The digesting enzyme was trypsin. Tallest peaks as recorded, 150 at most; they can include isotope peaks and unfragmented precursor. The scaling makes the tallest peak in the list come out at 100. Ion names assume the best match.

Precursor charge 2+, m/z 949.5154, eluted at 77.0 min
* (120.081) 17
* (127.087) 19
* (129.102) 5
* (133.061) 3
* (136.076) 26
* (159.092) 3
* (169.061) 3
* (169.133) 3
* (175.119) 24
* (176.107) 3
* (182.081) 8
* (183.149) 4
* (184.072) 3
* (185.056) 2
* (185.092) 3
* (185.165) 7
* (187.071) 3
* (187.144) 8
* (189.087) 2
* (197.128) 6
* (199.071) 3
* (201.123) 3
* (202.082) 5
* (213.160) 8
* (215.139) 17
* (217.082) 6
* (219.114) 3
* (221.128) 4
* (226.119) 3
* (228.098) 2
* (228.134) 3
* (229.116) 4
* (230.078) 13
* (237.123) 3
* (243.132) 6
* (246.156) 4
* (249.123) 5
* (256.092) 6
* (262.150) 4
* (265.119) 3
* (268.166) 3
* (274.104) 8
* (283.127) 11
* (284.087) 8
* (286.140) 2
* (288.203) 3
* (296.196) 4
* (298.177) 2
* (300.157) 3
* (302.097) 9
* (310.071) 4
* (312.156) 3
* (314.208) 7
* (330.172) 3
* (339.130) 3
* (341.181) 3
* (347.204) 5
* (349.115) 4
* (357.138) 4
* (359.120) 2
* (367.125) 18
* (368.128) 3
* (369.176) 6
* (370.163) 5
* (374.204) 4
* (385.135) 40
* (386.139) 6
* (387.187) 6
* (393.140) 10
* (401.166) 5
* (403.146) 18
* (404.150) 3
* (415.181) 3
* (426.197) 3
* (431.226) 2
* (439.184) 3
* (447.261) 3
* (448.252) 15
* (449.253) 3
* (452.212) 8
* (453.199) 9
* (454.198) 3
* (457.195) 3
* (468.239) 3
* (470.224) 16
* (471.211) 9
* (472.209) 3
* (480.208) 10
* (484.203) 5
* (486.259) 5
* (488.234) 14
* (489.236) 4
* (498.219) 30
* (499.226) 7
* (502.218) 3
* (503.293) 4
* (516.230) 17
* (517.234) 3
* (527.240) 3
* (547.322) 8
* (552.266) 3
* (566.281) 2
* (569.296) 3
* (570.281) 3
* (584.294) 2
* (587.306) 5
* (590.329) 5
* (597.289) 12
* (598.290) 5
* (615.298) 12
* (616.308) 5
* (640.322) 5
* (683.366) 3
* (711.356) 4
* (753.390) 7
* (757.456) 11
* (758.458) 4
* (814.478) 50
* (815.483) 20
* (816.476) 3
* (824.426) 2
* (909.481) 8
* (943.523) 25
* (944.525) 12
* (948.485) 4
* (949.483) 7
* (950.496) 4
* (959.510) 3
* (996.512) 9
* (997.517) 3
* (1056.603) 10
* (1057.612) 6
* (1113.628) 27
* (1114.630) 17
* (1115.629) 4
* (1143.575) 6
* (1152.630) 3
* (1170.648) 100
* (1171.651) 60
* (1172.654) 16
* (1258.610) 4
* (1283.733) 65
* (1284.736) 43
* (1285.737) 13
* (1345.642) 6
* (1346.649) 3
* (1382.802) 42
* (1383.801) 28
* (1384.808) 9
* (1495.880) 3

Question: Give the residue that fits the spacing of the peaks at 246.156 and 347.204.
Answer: It works out to 101.048, which fits threonine (T) (residue mass 101.048).

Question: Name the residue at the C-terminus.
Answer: Residue: arginine (R).

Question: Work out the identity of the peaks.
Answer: 1170.648: y12; 1283.733: y13; 1171.651: y12 isotope; 814.478: y8; 1284.736: y13 isotope; 1382.802: y14; 385.135: b4-H2O; 498.219: b5-H2O; 1383.801: y14 isotope; 1113.628: y11; 943.523: y9; 175.119: y1; 815.483: y8 isotope; 403.146: b4; 215.139: TI internal; 1114.630: y11 isotope; 516.230: b5; 1172.654: y12 2nd isotope; 448.252: y4; 488.234: a5; 1285.737: y13 2nd isotope; 597.289: b6-H2O; 944.525: y9 isotope; 615.298: b6; 757.456: y7; 1056.603: y10; 302.097: b3; 1384.808: y14 2nd isotope; 284.087: b3-H2O; 274.104: a3; 547.322: y5; 213.160: IV internal; 187.144: TI-CO internal; 185.165: IV-CO internal; 314.208: TIV internal; 499.226: b5-H2O isotope; 217.082: DT internal; 387.187: GDTI internal; 386.139: b4-H2O isotope; 197.128: TI-H2O internal; 1057.612: y10 isotope; 243.132: LE internal; 347.204: y3; 598.290: b6-H2O isotope; 587.306: a6; 246.156: y2; 758.458: y7 isotope; 296.196: TIV-H2O internal; 1115.629: y11 2nd isotope; 489.236: a5 isotope; 517.234: b5 isotope; 1495.880: y15; 199.071: DT-H2O internal; 228.134: LGG internal; 169.061: b2-H2O; 1152.630: y12-H2O; 300.157: GLE internal; 404.150: b4 isotope; 268.166: GPI internal; 449.253: y4 isotope; 187.071: b2; 201.123: VT internal; 189.087: DT-CO internal; 431.226: y4-NH3

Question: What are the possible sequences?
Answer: EGDTIVLGGLEGPIVTTAR [secure, 99%]

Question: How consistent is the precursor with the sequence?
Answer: Calc. m/z 949.5151, error +0.3 ppm.

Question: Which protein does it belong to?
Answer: Eukaryotic translation initiation factor 5B (PTSG_02481, F2U2B6, Salpingoeca rosetta), residues 758 to 776.